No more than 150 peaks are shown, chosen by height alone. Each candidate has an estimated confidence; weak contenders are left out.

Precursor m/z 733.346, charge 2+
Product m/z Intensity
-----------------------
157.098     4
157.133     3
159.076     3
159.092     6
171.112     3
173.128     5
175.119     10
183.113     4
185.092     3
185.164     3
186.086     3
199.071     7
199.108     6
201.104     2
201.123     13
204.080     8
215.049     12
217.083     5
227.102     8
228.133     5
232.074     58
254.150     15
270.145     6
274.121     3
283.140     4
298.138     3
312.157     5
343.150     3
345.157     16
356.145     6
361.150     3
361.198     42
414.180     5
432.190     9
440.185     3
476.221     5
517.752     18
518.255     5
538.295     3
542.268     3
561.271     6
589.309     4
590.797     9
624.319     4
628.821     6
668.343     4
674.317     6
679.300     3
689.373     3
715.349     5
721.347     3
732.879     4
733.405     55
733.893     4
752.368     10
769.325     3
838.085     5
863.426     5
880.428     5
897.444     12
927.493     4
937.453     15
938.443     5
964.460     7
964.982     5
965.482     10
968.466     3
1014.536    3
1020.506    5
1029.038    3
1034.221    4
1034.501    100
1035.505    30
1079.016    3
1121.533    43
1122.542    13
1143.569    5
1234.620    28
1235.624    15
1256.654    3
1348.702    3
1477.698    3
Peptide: AC(+57.02)LSPGQYLDWR (confidence 0.99)
Modified residues: carbamidomethylation on C2 | Elemental formula: C65H96N18O19S | Bonds covered: 10 of 11 | Residues whose order the peaks leave open: A1-C2
Matched peaks:
| m/z | ion |
|---|---|
| 157.098 | internal SP-28 |
| 159.092 | W immonium |
| 173.128 | internal LS-28 |
| 175.119 | y1 |
| 183.113 | internal LS-18 |
| 185.092 | internal SP |
| 186.086 | internal GQ |
| 201.123 | internal LS |
| 204.080 | a2 |
| 232.074 | b2 |
| 274.121 | internal C(+57.02)L |
| 283.140 | internal PGQ |
| 345.157 | b3 |
| 361.150 | internal C(+57.02)LS |
| 361.198 | y2 |
| 414.180 | b4-18 |
| 432.190 | b4 |
| 476.221 | y3 |
| 517.752 | y8^2+ |
| 518.255 | y8^2+ M+1 |
| 561.271 | y9^2+ |
| 589.309 | y4 |
| 674.317 | internal PGQYLD |
| 752.368 | y5 |
| 880.428 | y6 |
| 937.453 | y7 |
| 1034.501 | y8 |
| 1035.505 | y8 M+1 |
| 1121.533 | y9 |
| 1122.542 | y9 M+1 |
| 1234.620 | y10 |
| 1235.624 | y10 M+1 |

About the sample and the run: The sample was obtained from Cricetulus griseus. Sample conditions: strain: CHO-K1 (monoclonal antibody producing); material: cells; medium: SFM-II; treatment: temperature shift to 31 °C. Digested with trypsin. Measured on Orbitrap Eclipse (HCD).